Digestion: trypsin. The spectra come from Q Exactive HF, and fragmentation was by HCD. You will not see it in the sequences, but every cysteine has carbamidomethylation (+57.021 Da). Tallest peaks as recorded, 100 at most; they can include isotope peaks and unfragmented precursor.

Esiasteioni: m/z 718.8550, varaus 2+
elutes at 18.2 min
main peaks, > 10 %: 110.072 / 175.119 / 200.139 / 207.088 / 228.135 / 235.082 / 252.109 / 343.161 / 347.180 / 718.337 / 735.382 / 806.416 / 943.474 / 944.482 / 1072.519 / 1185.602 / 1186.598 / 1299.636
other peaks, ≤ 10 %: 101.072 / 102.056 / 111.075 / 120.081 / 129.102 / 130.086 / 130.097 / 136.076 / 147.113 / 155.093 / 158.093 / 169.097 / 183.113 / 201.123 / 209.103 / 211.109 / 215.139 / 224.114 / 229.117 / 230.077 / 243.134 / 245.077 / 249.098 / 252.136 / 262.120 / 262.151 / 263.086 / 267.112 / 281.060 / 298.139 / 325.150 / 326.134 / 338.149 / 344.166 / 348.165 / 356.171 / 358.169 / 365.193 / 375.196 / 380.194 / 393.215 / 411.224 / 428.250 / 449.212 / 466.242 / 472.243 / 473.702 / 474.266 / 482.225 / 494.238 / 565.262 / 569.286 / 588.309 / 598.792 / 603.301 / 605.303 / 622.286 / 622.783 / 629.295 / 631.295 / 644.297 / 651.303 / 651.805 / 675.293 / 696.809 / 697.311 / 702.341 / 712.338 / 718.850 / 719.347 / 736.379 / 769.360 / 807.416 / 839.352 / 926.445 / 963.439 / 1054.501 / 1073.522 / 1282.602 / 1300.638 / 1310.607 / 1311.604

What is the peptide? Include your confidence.
HNLEHAFNVAER
Certainty: 0.99
Lower-ranked matches: none found

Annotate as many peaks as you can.
imm H (110.072) | b2 (252.109) | b6-NH3^2 (343.161) | y8 (943.474) | y7 (806.416) | y1 (175.119) | b3-H2O (347.180) | y10 (1185.602) | y9 (1072.519) | y6 (735.382) | internal NL (228.135) | y11 (1299.636) | b2-NH3 (235.082) | y8 M+1 (944.482) | internal NL-CO (200.139) | y10 M+1 (1186.598) | b4 (494.238) | p^2 M+1 (719.347) | y9 M+1 (1073.522) | y7 M+1 (807.416) | y3-NH3 (358.169) | y5 (588.309) | p^2 (718.850) | y3 (375.196) | a2 (224.114) | internal HA (209.103) | b3 (365.193) | y8^2 (472.243) | internal LE (243.134) | y6 M+1 (736.379) | y1-NH3 (158.093) | y8-NH3 (926.445) | y11 M+1 (1300.638) | imm F (120.081) | y9-H2O (1054.501) | imm H M+1 (111.075) | a5 (603.301) | b8 (963.439) | b5 (631.295) | y11-NH3 (1282.602) | a4 (466.242) | internal LE-CO (215.139) | internal HAF (356.171) | internal LEH (380.194) | internal FN (262.120) | b3-NH3 (348.165) | imm E (102.056) | y4 (474.266) | b8^2 (482.225)